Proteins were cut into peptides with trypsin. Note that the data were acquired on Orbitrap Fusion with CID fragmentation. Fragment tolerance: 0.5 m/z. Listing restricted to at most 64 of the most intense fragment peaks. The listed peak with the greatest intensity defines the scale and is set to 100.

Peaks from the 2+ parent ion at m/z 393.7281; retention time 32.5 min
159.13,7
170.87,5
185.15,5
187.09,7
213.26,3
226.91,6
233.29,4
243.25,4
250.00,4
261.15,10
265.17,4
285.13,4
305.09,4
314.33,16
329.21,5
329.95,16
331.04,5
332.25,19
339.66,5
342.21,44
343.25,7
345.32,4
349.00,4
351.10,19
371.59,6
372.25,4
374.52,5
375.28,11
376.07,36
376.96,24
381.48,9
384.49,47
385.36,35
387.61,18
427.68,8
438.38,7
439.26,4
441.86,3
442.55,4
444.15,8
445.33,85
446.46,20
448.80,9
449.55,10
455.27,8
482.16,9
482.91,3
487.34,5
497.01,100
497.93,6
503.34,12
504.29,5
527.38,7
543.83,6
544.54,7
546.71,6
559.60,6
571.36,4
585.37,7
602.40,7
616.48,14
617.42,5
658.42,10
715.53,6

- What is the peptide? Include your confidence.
    AGNVIFR(+10.01) (very high, 99%)

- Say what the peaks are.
  185.15 y1
243.25 b3
329.95 y5^2
332.25 y2
342.21 b4
384.49 precursor-18^2
445.33 y3
446.46 y3+i
455.27 b5
527.38 y4-17
585.37 b6-17
602.40 b6
658.42 y5
715.53 y6

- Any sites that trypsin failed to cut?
  It has none.

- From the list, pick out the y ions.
  y1, y2, y3, y5 and y6.

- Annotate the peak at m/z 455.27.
  At m/z 455.27: b5, corresponding to the first 5 residues (AGNVI), charge 1+.

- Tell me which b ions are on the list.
  b3, b4, b5 and b6.